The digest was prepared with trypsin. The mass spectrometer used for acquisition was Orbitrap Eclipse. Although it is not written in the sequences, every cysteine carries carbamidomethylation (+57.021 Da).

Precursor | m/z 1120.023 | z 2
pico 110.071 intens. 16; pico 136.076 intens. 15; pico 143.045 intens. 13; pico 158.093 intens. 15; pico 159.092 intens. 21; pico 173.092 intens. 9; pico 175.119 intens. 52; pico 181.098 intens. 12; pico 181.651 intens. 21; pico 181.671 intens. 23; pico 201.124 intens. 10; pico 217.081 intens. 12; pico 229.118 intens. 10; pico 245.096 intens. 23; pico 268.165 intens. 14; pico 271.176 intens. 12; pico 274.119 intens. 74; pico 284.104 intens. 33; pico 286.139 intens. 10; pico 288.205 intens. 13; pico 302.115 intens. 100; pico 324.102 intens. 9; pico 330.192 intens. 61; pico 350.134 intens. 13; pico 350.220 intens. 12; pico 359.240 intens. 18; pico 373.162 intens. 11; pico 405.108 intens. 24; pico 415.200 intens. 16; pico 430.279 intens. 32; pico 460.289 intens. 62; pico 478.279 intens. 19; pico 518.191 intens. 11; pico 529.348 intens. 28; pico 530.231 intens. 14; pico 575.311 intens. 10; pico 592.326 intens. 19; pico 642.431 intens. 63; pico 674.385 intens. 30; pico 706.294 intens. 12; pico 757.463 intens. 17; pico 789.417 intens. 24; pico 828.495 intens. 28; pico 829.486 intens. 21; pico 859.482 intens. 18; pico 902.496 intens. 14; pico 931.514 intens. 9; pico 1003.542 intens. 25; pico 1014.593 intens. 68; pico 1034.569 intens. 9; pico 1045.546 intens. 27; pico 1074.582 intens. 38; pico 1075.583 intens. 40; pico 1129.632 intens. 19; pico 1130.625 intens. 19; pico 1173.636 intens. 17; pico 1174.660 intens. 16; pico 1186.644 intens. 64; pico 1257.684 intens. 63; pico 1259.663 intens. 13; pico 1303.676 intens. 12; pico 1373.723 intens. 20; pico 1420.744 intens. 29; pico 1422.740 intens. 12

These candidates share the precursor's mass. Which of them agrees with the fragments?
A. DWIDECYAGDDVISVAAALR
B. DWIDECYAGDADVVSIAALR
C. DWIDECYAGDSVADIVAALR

Answer C: DWIDECYAGDSVADIVAALR. Ion matches (b and y): 12 for A, 12 for B and 16 for C.

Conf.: 99%
Peak labels: 302.115 is b2, 274.119 is a2, 1014.593 is y10, 1186.644 is y12, 1257.684 is y13, 642.431 is y6, 175.119 is y1, 284.104 is b2-H2O, 430.279 is y4, 1420.744 is y14, 529.348 is y5, 828.495 is y8, 405.108 is int DEC, 159.092 is immonium W, 1129.632 is y11, 359.240 is y3, 757.463 is y7, 415.200 is b3, 158.093 is y1-NH3, 136.076 is immonium Y, 530.231 is b4, 288.205 is y2, 271.176 is y2-NH3, 518.191 is int IDEC, 201.124 is int ID-CO, 286.139 is int VAD, 229.118 is int ID, 324.102 is int CY
Probably co-isolated: VLHQNPAVADPM[Oxidation]GAAFDYAAEVATIDVDALTR (3+, m/z 1119.89): 350.220 is b3, 460.289 is y4, 478.279 is b4, 592.326 is b5, 674.385 is y6, 789.417 is y7, 859.482 is b8, 902.496 is y8, 1003.542 is y9, 1045.546 is b10, 1074.582 is y10, 1373.723 is y13